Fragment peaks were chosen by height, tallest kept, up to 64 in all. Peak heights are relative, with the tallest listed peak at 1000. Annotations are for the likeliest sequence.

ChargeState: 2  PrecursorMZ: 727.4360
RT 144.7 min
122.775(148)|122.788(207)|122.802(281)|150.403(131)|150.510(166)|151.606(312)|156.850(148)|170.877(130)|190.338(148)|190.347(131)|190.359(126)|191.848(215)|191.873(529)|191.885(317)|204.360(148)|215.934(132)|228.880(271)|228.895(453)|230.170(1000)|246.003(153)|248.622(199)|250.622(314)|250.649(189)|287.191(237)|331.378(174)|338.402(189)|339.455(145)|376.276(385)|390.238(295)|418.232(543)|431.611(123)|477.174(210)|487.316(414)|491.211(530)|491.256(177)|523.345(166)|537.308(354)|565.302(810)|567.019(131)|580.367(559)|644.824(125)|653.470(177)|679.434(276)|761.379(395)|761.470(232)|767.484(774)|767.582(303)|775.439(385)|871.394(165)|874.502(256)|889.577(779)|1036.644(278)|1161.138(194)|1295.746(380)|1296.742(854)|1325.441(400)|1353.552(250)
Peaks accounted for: y1 = 376.276; y2 = 523.345; y3 = 580.367; y4 = 679.434; y6 = 889.577; y7 = 1036.644; b1 = 287.191; b2 = 418.232; b3 = 565.302; b5 = 775.439; b6 = 874.502; a2 = 390.238; a3 = 537.308; tag ion = 230.170
Match: [TMT6plex]-GMFPLVGFK[TMT6plex], probability 0.99
Calculated mass: 1452.8569 Da | Precursor mass error: +0.4 ppm | Intensity explained: 36% | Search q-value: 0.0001 | Measured neutral mass: 1452.857 Da

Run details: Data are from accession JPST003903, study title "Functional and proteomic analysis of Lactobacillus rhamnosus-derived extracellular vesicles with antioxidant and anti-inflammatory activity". Species: Lacticaseibacillus rhamnosus. Sample conditions: strain: BS-Pro-8 (KCTC 15876BP); material: bacterial vesicles (extracellular vesicles and cell-derived vesicles, pooled); method: TMT 6-plex, nano-LC C18, Orbitrap Exploris 480; tmt channels: extracellular vesicles and cell-derived vesicles. Peptides were produced with trypsin as the protease. Tandem mass spectra were obtained by HCD.